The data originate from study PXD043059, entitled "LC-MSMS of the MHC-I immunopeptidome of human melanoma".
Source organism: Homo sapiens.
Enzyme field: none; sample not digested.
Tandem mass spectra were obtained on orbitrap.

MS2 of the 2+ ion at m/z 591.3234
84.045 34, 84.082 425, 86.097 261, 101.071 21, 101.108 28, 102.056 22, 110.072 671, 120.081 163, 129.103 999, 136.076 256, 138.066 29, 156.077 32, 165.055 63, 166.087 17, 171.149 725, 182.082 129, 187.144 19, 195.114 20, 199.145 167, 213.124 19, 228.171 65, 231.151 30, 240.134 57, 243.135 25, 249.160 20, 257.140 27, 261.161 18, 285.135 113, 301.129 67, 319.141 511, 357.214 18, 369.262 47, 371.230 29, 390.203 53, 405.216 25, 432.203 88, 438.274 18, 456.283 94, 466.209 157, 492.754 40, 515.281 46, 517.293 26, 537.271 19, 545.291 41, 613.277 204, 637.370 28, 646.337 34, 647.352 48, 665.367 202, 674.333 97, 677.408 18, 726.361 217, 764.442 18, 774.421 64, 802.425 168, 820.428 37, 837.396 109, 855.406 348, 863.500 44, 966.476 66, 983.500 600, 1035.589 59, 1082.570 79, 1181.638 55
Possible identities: {"VVKEIFFHY": "secure"}
PTMs: none
Theoretical neutral mass: 1180.6281 Da
Precursor error: +3.5 ppm
From protein: Cold shock domain-containing protein E1 (CSDE1, O75534)
Position in protein: 205-213
Taxon: Homo sapiens
Stretches of unproven order: none
Ion assignments:
84.045 34 = immonium E-H2O, 84.082 425 = immonium K-NH3, 86.097 261 = immonium L/I, 101.071 21 = ?, 101.108 28 = immonium K, 102.056 22 = immonium E, 110.072 671 = immonium H, 120.081 163 = immonium F, 129.103 999 = ?, 136.076 256 = immonium Y, 138.066 29 = ?, 156.077 32 = ?, 165.055 63 = ?, 166.087 17 = ?, 171.149 725 = a2, 182.082 129 = y1, 187.144 19 = ?, 195.114 20 = ?, 199.145 167 = b2, 213.124 19 = ?, 228.171 65 = internal VK, 231.151 30 = ?, 240.134 57 = ?, 243.135 25 = internal EI, 249.160 20 = ?, 257.140 27 = internal FH-CO, 261.161 18 = internal IF, 285.135 113 = internal FH, 301.129 67 = y2-H2O, 319.141 511 = y2, 357.214 18 = internal VKE, 369.262 47 = ?, 371.230 29 = internal KEI, 390.203 53 = internal EIF, 405.216 25 = ?, 432.203 88 = internal FFH, 438.274 18 = b4-H2O, 456.283 94 = b4, 466.209 157 = y3, 492.754 40 = ?, 515.281 46 = ?, 517.293 26 = ?, 537.271 19 = internal EIFF, 545.291 41 = internal IFFH, 613.277 204 = y4, 637.370 28 = ?, 646.337 34 = ?, 647.352 48 = ?, 665.367 202 = ?, 674.333 97 = ?, 677.408 18 = ?, 726.361 217 = y5, 764.442 18 = ?, 774.421 64 = ?, 802.425 168 = ?, 820.428 37 = ?, 837.396 109 = y6-H2O, 855.406 348 = y6, 863.500 44 = b7, 966.476 66 = y7-NH3, 983.500 600 = y7, 1035.589 59 = ?, 1082.570 79 = y8, 1181.638 55 = precursor